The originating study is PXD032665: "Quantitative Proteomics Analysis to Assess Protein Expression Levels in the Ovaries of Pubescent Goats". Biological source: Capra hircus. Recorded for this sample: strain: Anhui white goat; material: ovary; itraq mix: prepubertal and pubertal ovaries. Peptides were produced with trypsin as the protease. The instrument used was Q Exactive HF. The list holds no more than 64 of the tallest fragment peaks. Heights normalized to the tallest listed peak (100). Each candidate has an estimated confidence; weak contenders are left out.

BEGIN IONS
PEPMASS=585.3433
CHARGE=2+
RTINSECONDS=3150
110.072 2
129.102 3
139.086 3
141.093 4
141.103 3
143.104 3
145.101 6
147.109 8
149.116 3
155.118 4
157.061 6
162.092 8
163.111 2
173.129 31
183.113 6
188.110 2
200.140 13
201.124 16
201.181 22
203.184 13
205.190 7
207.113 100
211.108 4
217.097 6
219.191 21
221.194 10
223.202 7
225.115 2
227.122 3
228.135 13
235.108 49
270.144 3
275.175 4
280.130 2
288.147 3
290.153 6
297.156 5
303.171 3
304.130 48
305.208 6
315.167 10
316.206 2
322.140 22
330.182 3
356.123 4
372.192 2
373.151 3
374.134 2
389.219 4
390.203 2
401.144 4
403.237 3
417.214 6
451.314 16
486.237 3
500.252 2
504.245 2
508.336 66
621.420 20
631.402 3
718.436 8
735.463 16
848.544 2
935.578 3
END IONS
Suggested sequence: SFSLNLGK[+304.2054] 0.99
Matched intensity: 68%; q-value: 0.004; Neutral mass: 1168.672 Da; Order taken from the database: S1-F2
What each peak is:
- a2, 207.113
- y2, 508.336
- b2, 235.108
- b3-H2O, 304.130
- internal SL-CO, 173.129
- b3, 322.140
- y3, 621.420
- y1, 451.314
- internal SL, 201.124
- y4, 735.463
- internal LN-CO, 200.140
- internal LN, 228.135
- internal SLN, 315.167
- y4-NH3, 718.436
- b2-H2O, 217.097
- internal SL-H2O, 183.113
- b4-H2O, 417.214
- internal SLN-H2O, 297.156
- y6, 935.578
- y5, 848.544